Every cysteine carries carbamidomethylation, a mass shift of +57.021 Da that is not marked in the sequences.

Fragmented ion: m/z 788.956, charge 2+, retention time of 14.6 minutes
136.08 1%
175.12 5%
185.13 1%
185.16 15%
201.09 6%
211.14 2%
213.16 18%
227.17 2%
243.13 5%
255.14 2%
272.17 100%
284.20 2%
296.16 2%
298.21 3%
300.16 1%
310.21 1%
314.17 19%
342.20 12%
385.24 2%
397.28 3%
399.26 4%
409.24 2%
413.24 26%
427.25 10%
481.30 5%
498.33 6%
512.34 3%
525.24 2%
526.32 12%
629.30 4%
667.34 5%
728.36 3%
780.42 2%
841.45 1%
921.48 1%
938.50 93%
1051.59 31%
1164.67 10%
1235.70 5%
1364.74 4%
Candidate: VLEAILPLVQNDPR (confidence 99%)
PTMs: none; Chemical formula: C71H121N19O21; Matched intensity: 94%
Interpreted peaks: {"175.12": "y1 +R", "272.17": "y2 +P", "629.30": "y5 +QND", "728.36": "y6 +V", "841.45": "y7 +L", "938.50": "y8 +P", "1051.59": "y9 +L", "1164.67": "y10 +I", "1235.70": "y11 +A", "1364.74": "y12 +E", "213.16": "b2 +VL", "342.20": "b3 +E", "413.24": "b4 +A", "526.32": "b5 +I", "255.14": "y2-NH3", "921.48": "y8-NH3", "185.16": "a2", "385.24": "a4", "498.33": "a5", "185.13": "internal AI", "201.09": "internal EA", "211.14": "internal LP", "227.17": "internal IL", "243.13": "internal LE", "296.16": "internal LEA-H2O", "298.21": "internal AIL", "310.21": "internal PLV", "314.17": "internal LEA", "427.25": "internal LEAI", "667.34": "internal PLVQND"}

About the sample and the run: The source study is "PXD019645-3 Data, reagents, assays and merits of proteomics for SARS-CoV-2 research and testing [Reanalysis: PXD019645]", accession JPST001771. Protein cleavage by trypsin. Instrument for these spectra: Orbitrap Fusion Lumos.